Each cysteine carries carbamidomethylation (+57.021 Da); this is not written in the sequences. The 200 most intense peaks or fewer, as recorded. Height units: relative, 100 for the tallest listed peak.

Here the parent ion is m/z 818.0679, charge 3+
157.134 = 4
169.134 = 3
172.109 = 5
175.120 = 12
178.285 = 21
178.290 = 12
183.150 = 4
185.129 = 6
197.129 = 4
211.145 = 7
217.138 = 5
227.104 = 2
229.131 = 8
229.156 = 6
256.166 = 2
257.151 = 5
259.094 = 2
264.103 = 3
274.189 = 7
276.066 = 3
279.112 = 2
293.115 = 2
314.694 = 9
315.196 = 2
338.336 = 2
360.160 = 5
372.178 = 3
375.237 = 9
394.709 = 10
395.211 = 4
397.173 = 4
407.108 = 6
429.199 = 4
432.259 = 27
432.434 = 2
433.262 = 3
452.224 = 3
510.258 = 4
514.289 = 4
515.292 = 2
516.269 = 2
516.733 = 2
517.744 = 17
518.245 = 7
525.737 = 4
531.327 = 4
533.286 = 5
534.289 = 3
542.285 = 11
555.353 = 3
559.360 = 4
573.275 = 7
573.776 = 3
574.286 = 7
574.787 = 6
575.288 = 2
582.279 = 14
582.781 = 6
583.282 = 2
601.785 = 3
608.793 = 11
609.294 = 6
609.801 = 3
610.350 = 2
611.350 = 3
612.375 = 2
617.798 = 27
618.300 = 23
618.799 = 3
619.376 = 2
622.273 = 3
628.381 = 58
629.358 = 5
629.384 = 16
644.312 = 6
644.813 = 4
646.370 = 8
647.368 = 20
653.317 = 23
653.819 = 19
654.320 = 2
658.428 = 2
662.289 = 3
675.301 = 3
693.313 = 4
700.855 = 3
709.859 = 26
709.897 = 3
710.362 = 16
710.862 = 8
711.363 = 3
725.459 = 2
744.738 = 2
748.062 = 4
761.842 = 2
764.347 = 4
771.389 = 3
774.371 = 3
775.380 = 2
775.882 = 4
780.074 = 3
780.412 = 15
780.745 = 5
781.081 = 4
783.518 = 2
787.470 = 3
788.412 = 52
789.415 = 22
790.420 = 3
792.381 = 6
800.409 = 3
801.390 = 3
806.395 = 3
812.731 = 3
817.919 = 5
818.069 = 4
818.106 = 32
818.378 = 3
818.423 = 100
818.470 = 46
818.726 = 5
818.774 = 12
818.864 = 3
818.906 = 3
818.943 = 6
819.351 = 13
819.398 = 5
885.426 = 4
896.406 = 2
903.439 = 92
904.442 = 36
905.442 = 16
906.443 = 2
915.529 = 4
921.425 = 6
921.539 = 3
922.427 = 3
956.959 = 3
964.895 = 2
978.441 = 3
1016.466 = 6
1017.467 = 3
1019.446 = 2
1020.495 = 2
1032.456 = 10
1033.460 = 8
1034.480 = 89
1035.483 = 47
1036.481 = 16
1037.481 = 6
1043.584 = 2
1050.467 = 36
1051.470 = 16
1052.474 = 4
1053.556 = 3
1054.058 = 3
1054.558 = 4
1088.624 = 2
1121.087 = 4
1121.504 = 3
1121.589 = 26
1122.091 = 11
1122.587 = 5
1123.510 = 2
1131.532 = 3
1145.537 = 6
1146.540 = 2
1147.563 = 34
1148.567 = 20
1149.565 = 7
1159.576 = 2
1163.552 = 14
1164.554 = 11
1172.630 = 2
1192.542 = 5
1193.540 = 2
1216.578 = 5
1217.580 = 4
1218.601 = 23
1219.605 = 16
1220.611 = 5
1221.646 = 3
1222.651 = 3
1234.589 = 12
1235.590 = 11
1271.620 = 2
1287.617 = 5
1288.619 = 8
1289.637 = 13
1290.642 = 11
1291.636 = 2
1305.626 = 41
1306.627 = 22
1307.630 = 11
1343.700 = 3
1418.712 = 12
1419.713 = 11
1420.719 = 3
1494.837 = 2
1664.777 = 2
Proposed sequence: E(me)LDGLSYEEIAAIMDCPVGTVR
ID confidence: 0.85
Modified residues: methylation on E1
Chemical formula: C105H170N26O37S2
Monoisotopic mass: 2451.1662 Da
Share of listed intensity explained: 58%
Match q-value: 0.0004
From protein: ECF RNA polymerase sigma-E factor (rpoE, P0AGB8)
Position in protein: 150-171
Species: Escherichia coli
Peak labels: y1 = 175.120, y2 = 274.189, y3 = 375.237, y4 = 432.259, y5 = 531.327, y6 = 628.381, y6++ = 314.694, y7 = 788.412, y7++ = 394.709, y8 = 903.439, y8++ = 452.224, y9 = 1034.480, y9++ = 517.744, y10 = 1147.563, y10++ = 574.286, y11 = 1218.601, y12 = 1289.637, b2 = 257.151, b3 = 372.178, b4 = 429.199, b5 = 542.285, b7 = 792.381, b8 = 921.425, b9 = 1050.467, b10 = 1163.552, b11 = 1234.589, b12 = 1305.626, b13 = 1418.712, b15 = 1664.777, y6-NH3 = 611.350, y7-NH3 = 771.389, y8-H2O = 885.426, y9-H2O = 1016.466, y12-H2O = 1271.620, b7-H2O = 774.371, b9-H2O = 1032.456, b10-H2O = 1145.537, b11-H2O = 1216.578, b12-H2O = 1287.617, a2 = 229.156, a5 = 514.289, parent+++ = 818.069, int IA-CO = 157.134, int PV-CO = 169.134, int IA = 185.129, int PV = 197.129, int IAA = 256.166, int EE = 259.094, int DC = 276.066, int YE = 293.115, int IMD = 360.160, int MDC = 407.108, y6++ iso1 = 315.196, y7++ iso1 = 395.211, y4 iso1 = 433.262, a5 iso1 = 515.292, y9++ iso1 = 518.245, y10++ iso1 = 574.787, y10++ iso2 = 575.288, y6 iso1 = 629.384, b7-H2O iso1 = 775.380, y7 iso1 = 789.415, y7 iso2 = 790.420, y8 iso1 = 904.442, y8 iso2 = 905.442, y8 iso3 = 906.443, b8 iso1 = 922.427, y9-H2O iso1 = 1017.467, b9-H2O iso1 = 1033.460, y9 iso1 = 1035.483, y9 iso2 = 1036.481, y9 iso3 = 1037.481, b9 iso1 = 1051.470, b9 iso2 = 1052.474, b10-H2O iso1 = 1146.540, y10 iso1 = 1148.567, y10 iso2 = 1149.565, b10 iso1 = 1164.554, b11-H2O iso1 = 1217.580, y11 iso1 = 1219.605, y11 iso2 = 1220.611, b11 iso1 = 1235.590, b12-H2O iso1 = 1288.619, y12 iso1 = 1290.642, y12 iso2 = 1291.636, b12 iso1 = 1306.627, b12 iso2 = 1307.630, b13 iso1 = 1419.713, b13 iso2 = 1420.719

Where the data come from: The sample analysed here came from Escherichia coli. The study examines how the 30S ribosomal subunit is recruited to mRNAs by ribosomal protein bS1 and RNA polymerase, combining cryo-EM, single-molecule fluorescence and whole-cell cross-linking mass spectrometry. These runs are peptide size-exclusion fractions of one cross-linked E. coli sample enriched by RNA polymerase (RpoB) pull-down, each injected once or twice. Sample conditions: fraction: peptide SEC fraction 7. Digestion was done with trypsin. Instrument: Orbitrap Fusion Lumos; fragmentation: HCD.